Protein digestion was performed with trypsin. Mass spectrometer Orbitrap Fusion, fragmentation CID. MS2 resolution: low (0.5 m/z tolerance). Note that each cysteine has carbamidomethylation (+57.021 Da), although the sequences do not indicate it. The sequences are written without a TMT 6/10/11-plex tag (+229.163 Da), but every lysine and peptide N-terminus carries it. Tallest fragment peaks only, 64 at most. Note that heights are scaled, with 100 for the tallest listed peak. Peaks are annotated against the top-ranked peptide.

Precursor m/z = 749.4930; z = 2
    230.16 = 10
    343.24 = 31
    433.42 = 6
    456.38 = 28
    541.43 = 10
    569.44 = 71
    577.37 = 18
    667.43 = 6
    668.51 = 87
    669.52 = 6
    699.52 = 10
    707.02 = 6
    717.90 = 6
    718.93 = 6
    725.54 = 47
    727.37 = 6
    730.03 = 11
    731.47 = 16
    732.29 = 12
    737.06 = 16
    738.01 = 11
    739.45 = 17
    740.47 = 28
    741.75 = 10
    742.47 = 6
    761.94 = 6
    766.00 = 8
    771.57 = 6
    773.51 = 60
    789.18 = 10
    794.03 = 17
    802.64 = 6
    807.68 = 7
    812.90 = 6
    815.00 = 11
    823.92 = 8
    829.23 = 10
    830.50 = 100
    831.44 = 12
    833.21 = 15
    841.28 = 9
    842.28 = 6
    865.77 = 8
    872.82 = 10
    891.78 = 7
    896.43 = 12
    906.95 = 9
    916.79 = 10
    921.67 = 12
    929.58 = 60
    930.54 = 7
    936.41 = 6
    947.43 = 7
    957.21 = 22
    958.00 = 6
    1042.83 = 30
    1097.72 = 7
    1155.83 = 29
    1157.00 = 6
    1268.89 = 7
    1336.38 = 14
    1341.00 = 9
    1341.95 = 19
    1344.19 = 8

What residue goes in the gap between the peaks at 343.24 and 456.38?
The separation is 113.14, consistent with leucine or isoleucine (L/I) at residue mass 113.08.

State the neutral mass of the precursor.
The neutral mass is 1496.971 Da, from (m/z − 1.00728) × 2.

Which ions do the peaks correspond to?
ion	m/z
b_1	343.24
y_2	433.42
b_2	456.38
a_3	541.43
b_3	569.44
y_4	577.37
b_4	668.51
b_4 M+1	669.52
b_5	725.54
precursor-H2O²⁺	740.47
y_6	773.51
y_7	830.50
y_7 M+1	831.44
b_7	921.67
y_8	929.58
y_8 M+1	930.54
y_9	1042.83
y_10	1155.83
y_10 M+1	1157.00

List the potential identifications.
ILLVGPVGSGK
Confidence: 0.99

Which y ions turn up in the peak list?
y2, y4, y6, y7, y8, y9 and y10.

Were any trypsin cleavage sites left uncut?
Zero missed sites.

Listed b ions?
b1, b2, b3, b4, b5 and b7.